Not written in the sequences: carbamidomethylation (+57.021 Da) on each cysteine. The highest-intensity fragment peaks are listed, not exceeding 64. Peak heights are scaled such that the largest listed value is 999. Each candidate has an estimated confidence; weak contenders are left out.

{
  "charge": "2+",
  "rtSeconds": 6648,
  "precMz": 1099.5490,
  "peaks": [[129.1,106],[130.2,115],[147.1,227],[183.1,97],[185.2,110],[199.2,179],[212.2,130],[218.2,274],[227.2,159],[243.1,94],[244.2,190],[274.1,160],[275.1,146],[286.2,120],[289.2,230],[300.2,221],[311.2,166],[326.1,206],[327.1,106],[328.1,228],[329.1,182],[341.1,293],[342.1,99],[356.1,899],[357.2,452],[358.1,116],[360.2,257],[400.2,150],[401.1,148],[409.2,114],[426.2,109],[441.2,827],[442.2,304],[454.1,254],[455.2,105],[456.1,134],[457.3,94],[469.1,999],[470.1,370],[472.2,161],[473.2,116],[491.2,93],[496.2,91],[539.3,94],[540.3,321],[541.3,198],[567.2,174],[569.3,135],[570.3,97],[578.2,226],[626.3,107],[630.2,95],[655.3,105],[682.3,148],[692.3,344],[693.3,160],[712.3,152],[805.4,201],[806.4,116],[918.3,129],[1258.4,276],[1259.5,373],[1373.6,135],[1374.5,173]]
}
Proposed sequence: [Glu->pyro-Glu]-EMLIADGIDPNELLNSMAAAK 75%
Measured neutral mass: 2197.083 Da
Fragment annotation: y1 at 147.1, y2 at 218.2, y3 at 289.2, y4 at 360.2, y5 at 491.2, y6 at 578.2, y7 at 692.3, y8 at 805.4, y9 at 918.3, y12 at 1258.4, y13 at 1373.6, b2 at 243.1, b3 at 356.1, b4 at 469.1, b5 at 540.3, b6 at 655.3, b7 at 712.3, y1-H2O at 129.1, a3 at 328.1, a4 at 441.2, b4 isotope at 470.1, y7 isotope at 693.3, y8 isotope at 806.4

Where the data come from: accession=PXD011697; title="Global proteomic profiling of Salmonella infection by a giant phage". The sample derives from Salmonella phage SPN3US. Experimental condition: material: cells; medium: M9CA medium with glucose. Enzymatic digestion was performed using trypsin. Which instrument? Orbitrap Fusion Lumos. The fragment scans are low resolution (about ±0.5 m/z).